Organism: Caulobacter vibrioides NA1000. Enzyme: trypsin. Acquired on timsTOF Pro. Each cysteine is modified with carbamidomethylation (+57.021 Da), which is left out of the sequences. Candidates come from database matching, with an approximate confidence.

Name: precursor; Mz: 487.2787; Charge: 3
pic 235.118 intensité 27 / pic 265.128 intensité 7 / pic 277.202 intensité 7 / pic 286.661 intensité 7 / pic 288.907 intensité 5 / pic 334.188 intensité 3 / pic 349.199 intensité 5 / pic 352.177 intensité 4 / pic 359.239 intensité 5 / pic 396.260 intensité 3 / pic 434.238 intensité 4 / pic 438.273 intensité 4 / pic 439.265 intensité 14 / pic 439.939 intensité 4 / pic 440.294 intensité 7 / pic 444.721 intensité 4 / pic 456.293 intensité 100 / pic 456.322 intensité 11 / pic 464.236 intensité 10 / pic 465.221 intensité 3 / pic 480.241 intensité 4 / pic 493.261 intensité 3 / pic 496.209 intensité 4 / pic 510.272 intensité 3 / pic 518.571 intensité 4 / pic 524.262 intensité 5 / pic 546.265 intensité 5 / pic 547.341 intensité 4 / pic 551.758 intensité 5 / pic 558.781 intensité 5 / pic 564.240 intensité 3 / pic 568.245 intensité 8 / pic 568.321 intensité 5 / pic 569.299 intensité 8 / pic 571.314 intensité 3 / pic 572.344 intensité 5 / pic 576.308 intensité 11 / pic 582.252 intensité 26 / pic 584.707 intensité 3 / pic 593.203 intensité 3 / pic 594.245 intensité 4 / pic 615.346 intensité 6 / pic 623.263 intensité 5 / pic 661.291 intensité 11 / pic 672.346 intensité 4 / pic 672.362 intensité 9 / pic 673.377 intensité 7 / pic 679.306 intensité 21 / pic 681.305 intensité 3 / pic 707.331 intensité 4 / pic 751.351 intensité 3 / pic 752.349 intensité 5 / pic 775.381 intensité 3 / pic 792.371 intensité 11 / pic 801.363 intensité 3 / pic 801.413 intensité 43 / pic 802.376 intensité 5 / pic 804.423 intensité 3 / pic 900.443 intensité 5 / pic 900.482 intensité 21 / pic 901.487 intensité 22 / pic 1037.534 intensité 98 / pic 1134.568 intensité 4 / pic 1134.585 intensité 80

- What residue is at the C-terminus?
  Arginine, i.e. R.

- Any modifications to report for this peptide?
  No modification to report.

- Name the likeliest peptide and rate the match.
  - LVIPHVETDPALR | secure

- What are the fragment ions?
  456.293 [y4]; 1037.534 [y9]; 1134.585 [y10]; 801.413 [y7]; 235.118 [int PH]; 901.487 [y8 13C]; 679.306 [int PHVETD]; 900.482 [y8]; 439.265 [y4-NH3]; 672.362 [y6]; 615.346 [y11-H2O++]; 359.239 [y3]; 334.188 [int PHV]; 510.272 [y9-H2O++]; 571.314 [y5]

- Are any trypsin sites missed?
  It has none.

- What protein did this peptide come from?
  Acetyltransferase (CCNA_00937, A0A0H3C869), residues 34 to 46.